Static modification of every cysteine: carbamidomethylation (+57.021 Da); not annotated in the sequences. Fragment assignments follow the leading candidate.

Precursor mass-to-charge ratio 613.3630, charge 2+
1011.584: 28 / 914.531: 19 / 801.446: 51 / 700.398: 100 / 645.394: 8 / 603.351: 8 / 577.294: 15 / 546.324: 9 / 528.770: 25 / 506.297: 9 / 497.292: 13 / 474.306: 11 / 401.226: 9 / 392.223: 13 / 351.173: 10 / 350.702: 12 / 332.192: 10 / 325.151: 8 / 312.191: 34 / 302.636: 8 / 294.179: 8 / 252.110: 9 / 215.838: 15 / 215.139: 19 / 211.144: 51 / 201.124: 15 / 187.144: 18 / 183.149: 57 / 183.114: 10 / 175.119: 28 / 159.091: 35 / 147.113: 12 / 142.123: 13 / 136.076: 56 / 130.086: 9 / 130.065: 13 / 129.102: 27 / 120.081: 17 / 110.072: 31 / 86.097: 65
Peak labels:
imm(L/I) 86.097
y1 175.119
int(IS-H2O) 183.114
int(PL-CO) 183.149
a2 187.144
int(IS) 201.124
int(PL) 211.144
b2 215.139
b3-H2O 294.179
b3 312.191
y6++ 350.702
y7-H2O++ 392.223
y7++ 401.226
y4 474.306
y9-H2O++ 497.292
y9++ 506.297
y5 603.351
y6 700.398
y7 801.446
y8 914.531
y9 1011.584
Peptide candidates:
  LTPLTPEVISR: 0.99
Formula: C55H96N14O17
Theoretical neutral mass: 1224.7078 Da
Intensity explained: 64%
Bond coverage: 7 of 10
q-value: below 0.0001
Protein match: protein-synthesizing GTPase (EmuJ_000490900, A0A068XYW2)
Position in protein: 20-30
Stretches of unproven order: L1-T2, V8-S10

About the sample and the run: The sample was prepared from Echinococcus multilocularis. Recorded for this sample: material: metacestode vesicle tissue; method: nanoLC C18, Q Exactive, data-dependent label-free. Enzyme used for proteolysis: trypsin. Fragmentation | HCD.